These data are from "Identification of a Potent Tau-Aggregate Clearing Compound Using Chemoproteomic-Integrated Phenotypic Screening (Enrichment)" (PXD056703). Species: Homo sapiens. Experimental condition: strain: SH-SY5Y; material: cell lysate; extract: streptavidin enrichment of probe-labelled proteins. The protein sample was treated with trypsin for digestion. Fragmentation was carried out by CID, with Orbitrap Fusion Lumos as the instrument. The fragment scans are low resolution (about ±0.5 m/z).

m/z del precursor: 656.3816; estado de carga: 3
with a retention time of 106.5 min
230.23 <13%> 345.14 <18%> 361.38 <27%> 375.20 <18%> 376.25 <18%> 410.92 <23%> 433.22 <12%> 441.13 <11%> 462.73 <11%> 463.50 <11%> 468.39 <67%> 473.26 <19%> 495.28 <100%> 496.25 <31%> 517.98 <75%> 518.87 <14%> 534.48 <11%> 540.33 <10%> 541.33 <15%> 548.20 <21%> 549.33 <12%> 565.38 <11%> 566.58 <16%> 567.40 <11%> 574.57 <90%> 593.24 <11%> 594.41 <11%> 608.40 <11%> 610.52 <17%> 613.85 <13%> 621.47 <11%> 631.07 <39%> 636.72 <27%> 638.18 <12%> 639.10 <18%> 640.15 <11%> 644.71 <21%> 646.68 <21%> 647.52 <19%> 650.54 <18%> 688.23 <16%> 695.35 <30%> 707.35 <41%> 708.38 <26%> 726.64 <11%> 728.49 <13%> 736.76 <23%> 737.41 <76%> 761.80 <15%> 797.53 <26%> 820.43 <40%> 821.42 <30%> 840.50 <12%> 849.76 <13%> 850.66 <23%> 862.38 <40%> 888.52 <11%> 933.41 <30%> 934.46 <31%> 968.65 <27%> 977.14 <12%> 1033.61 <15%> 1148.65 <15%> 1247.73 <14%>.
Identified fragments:
  375.20 y(3)
  593.24 y(5)
  707.35 y(6)
  933.41 y(8)
  737.41 y(13)++
  495.28 b(2)
  361.38 b(4)++
  468.39 b(6)++
  517.98 b(7)++
  631.07 b(9)++
  840.50 b(13)++
  410.92 y(7)++ or b(5)++
  565.38 b(8)-H2O++ or y(10)-H2O++
  574.57 y(10)++ or b(8)++
  688.23 y(12)++ or b(10)++
  820.43 y(7) or b(5)
  650.54 precursor-H2O+++
  496.25 b(2) 13C
Sequence: K(tmt)HPEVDVLINFASLR
How sure: fairly high
Other possibilities: none
Modifications: a TMT 6/10/11-plex tag on K1
Molecular formula: C87[13C]4H148N23[15N]O24
Monoisotopic mass: 1966.1203 Da
Intensity explained: 48%
Bonds covered: 8 of 14
Precursor neutral mass: 1966.123 Da
Residues whose order the peaks leave open: K1-H2, P3-E4, V5-D6, F11-A12, L14-R15